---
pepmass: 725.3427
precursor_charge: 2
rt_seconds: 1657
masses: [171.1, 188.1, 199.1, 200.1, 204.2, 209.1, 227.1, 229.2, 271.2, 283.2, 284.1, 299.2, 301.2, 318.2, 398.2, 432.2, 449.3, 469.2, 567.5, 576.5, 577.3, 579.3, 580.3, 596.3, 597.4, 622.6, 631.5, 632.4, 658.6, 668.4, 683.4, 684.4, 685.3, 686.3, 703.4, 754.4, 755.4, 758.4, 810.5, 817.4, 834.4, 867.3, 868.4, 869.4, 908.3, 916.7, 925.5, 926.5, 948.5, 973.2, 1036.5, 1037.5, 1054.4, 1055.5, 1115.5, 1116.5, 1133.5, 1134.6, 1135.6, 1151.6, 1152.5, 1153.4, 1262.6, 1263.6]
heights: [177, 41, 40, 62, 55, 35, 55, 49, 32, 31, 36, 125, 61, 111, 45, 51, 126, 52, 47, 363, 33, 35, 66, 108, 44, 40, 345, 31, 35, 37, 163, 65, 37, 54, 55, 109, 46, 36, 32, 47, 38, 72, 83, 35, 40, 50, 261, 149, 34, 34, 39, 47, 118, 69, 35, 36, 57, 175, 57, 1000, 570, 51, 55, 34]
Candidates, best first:
* VAQPEGNASFMNGK	near certain
Modifications: none
Chemical formula: C61H96N18O21S
Monoisotopic mass: 1448.6718 Da
Backbone bonds with an ion: 11 of 13
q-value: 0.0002
Precursor neutral mass: 1448.671 Da
Fragment matches: 1151.6: y11; 1152.5: y11 iso1; 576.5: y11(2+); 631.5: y12-18(2+); 925.5: y9; 171.1: b2; 1134.6: y11-17; 683.4: y6; 926.5: y9 iso1; 449.3: y4; 299.2: b3; 1054.4: y10; 318.2: y3; 754.4: y7; 596.3: y5; 868.4: y8; 1055.5: y10 iso1; 684.4: y6 iso1; 301.2: y3-17; 1135.6: y11-17 iso1; 1133.5: y11-18; 1262.6: y12-17; 204.2: y2; 432.2: y4-17; 1037.5: y10-17; 755.4: y7 iso1; 597.4: y5 iso1; 1036.5: y10-18; 579.3: y5-17; 1115.5: b11-17; 869.4: y8 iso1; 1263.6: y12-17 iso1; 271.2: a3

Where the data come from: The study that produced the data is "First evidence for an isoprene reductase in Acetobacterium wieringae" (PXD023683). Sample details: organism: enrichment culture (Acetobacterium wieringae and Comamonas sp.); material: cells; medium: H2/bicarbonate minimal medium; treatment: no isoprene; time: 10 days. Proteolysis: trypsin. MS instrument: Orbitrap Fusion Lumos | fragmentation: HCD. Fragment masses are of low resolution, good to about 0.5 m/z.